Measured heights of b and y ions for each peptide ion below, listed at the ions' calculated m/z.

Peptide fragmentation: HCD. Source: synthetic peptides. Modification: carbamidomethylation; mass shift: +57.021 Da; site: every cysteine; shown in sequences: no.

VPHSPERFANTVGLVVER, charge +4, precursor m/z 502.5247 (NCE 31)
672.404:1000 "y6"
502.298:680 "y4"
403.230:570 "y3"
618.810:520 "b11++"
696.855:310 "b13++"
568.286:260 "b10++"
175.119:150 "y1"
304.162:130 "y2"
647.315:100 "b6"
615.382:90 "y5"
334.187:70 "b3"
251.653:60 "y4++"
421.219:60 "b4"
197.128:50 "b2"
511.264:50 "b9++"
668.344:40 "b12++"
753.397:40 "b14++"
202.119:20 "y3++"
379.193:20 "b10+++"
412.876:20 "b11+++"
837.452:20 "y15++"
1135.564:20 "b10"
308.195:10 "y5++"
604.323:10 "y16+++"
771.472:10 "y7"
803.416:10 "b7"
1021.521:10 "b9"
1392.702:10 "b13"

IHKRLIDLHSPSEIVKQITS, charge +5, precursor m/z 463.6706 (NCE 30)
763.926:1000 "b13++"
106.050:870 "y1"
268.177:690 "b4++"
820.468:670 "b14++"
607.362:640 "b10++"
509.619:590 "b13+++"
324.719:530 "b5++"
870.002:440 "b15++"
563.846:360 "b9++"
438.774:310 "b7++"
207.098:270 "y2"
376.233:250 "b9+++"
405.244:220 "b10+++"
547.314:210 "b14+++"
466.605:180 "b12+++"
876.541:180 "b7"
251.150:160 "b2"
576.335:140 "y5"
699.404:130 "b12++"
381.261:110 "b6++"
535.346:110 "b4"
580.337:110 "b15+++"
551.311:90 "y10++"
675.404:90 "y6"
320.182:80 "y3"
648.430:60 "b5"
665.721:60 "b17+++"
1213.716:50 "b10"

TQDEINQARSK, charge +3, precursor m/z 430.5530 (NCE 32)
703.385:1000 "y6"
589.342:530 "y5"
461.283:400 "y4"
816.469:280 "y7"
147.113:260 "y1"
230.114:250 "b2"
530.773:240 "y9++"
352.196:190 "y6++"
408.738:190 "y7++"
234.145:180 "y2"
390.246:140 "y3"
473.259:130 "y8++"
474.183:90 "b4"
345.140:80 "b3"
231.145:50 "y4++"
945.511:50 "y8"
594.802:40 "y10++"
1060.538:30 "y9"

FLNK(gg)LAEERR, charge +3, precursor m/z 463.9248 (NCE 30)
565.307:1000 "y8++"
621.849:460 "y9++"
508.286:140 "y7++"
387.217:60 "y6++"
261.160:50 "b2"
175.119:30 "y1"
230.635:30 "y3++"
330.675:30 "y5++"
331.220:30 "y2"
166.114:20 "y2++"
460.263:10 "y3"
617.341:10 "b4"

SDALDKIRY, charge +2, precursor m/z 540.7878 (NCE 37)
203.066:1000 "b2"
694.388:930 "y5"
274.103:650 "b3"
579.361:630 "y4"
807.472:320 "y6"
451.266:270 "y3"
878.509:220 "y7"
439.758:210 "y7++"
338.182:190 "y2"
404.240:160 "y6++"
347.698:100 "y5++"
497.272:80 "y8++"
182.081:50 "y1"
290.184:40 "y4++"
450.251:40 "b8++"
993.536:30 "y8"
387.187:20 "b4"

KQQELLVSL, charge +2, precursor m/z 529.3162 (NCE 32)
219.134:1000 "y2"
740.430:720 "b6"
627.346:420 "b5"
132.102:350 "y1"
839.499:330 "b7"
514.262:130 "b4"
926.531:60 "b8"
318.202:40 "y3"
385.219:40 "b3"
257.161:30 "b2"
314.177:30 "b5++"
463.769:20 "b8++"
370.719:10 "b6++"

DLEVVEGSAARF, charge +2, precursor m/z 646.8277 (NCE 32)
358.161:1000 "b3"
836.426:920 "y8"
229.118:790 "b2"
737.358:780 "y7"
608.315:630 "y6"
935.495:350 "y9"
457.229:330 "b4"
166.086:230 "y1"
1064.537:150 "y10"
551.294:100 "y5"
464.262:80 "y4"
322.187:60 "y2"
393.224:60 "y3"
556.298:50 "b5"
564.288:40 "b11++"
589.314:20 "y11++"
900.431:20 "b9"
1127.569:20 "b11"
369.182:10 "y7++"

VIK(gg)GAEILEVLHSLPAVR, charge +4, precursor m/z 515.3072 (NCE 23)
617.369:1000 "y11++"
560.827:820 "y10++"
616.023:460 "y16+++"
712.399:320 "b6"
442.277:250 "y4"
673.911:250 "y12++"
825.483:220 "b7"
411.915:190 "y11+++"
496.306:160 "y9++"
413.245:130 "b7++"
449.610:120 "y12+++"
356.703:110 "b6++"
469.787:90 "b8++"
213.160:80 "b2"
221.642:80 "y4++"
446.772:80 "y8++"
653.718:80 "y17+++"
738.433:70 "y13++"
752.430:60 "b13++"
390.230:50 "y7++"
583.356:40 "b5"
642.393:40 "y6"
292.182:30 "b5++"
455.298:30 "b3"
534.308:30 "b9++"
808.972:30 "b14++"
278.184:20 "y5++"
539.651:20 "b14+++"
583.843:20 "b10++"
779.452:20 "y7"
492.624:10 "y13+++"
501.956:10 "b13+++"
555.361:10 "y5"
802.462:10 "y15++"
938.567:10 "b8"

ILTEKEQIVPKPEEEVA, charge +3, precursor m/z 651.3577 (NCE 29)
882.475:1000 "b15++"
898.452:845 "y8"
955.546:676 "b8"
842.462:549 "b7"
227.175:521 "b2"
189.123:408 "y2"
863.449:239 "y15++"
673.304:211 "y6"
997.520:183 "y9"
478.277:155 "b8++"
714.403:155 "b6"
817.954:155 "b14++"
919.991:113 "y16++"
421.735:99 "b7++"
328.223:70 "b3"
457.266:70 "b4"
585.361:56 "b5"
449.729:42 "y8++"
1110.604:42 "y10"

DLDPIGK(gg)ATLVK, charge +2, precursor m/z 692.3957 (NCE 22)
520.827:1000 "y9++"
578.340:410 "y10++"
1040.646:160 "y9"
344.145:150 "b3"
830.509:130 "y7"
229.118:80 "b2"
147.113:60 "y1"
531.350:50 "y5"
554.282:50 "b5"
441.198:40 "b4"
634.882:40 "y11++"
1237.679:40 "b11"
246.181:30 "y2"
460.313:30 "y4"
853.441:30 "b7"
1155.673:30 "y10"
359.265:20 "y3"
611.304:20 "b6"
773.488:20 "y6"
943.594:20 "y8"
1138.610:20 "b10"
924.479:10 "b8"

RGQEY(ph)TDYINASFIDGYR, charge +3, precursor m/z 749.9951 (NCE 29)
1093.399:1000 "b8"
930.335:900 "b7"
857.415:750 "y7"
1042.495:710 "y9"
623.315:400 "y5"
395.204:370 "y3"
770.383:370 "y6"
928.452:360 "y8"
696.285:310 "b11++"
1206.483:310 "b9"
510.231:280 "y4"
714.261:120 "b5"
547.203:110 "b8++"
465.671:80 "b7++"
1155.579:80 "y10"
175.119:70 "y1"
603.745:70 "b9++"
815.308:70 "b6"
471.231:50 "b4"
660.766:50 "b10++"
1320.526:40 "b10"
342.188:20 "b3"
357.634:20 "b5++"
408.158:20 "b6++"
214.130:10 "b2"

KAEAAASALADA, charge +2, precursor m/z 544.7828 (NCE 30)
700.362:1000 "b8"
205.082:640 "y2"
813.446:530 "b9"
884.484:280 "b10"
407.227:140 "b9++"
276.119:130 "y3"
542.293:130 "b6"
350.685:120 "b8++"
629.325:120 "b7"
471.256:80 "b5"
999.511:60 "b11"
400.219:50 "b4"
389.203:40 "y4"
442.745:40 "b10++"
329.182:30 "b3"
200.139:20 "b2"
315.166:20 "b7++"
460.240:10 "y5"

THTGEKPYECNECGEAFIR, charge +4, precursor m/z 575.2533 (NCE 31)
506.309:1000 "y4"
692.373:990 "y6"
239.114:500 "b2"
435.271:500 "y3"
852.403:350 "y7"
635.351:320 "y5"
723.801:310 "b12++"
659.280:260 "b11++"
175.119:240 "y1"
288.203:220 "y2"
522.243:180 "b9++"
602.259:180 "b10++"
526.226:140 "b5"
340.162:100 "b3"
482.870:100 "b12+++"
426.705:80 "y7++"
832.327:80 "b14++"
654.321:60 "b6"
253.658:50 "y4++"
457.722:50 "b8++"
803.817:50 "b13++"
896.849:50 "b15++"
1043.479:50 "b9"
218.139:30 "y3++"
914.437:30 "b8"
981.446:30 "y8"
628.263:20 "y10++"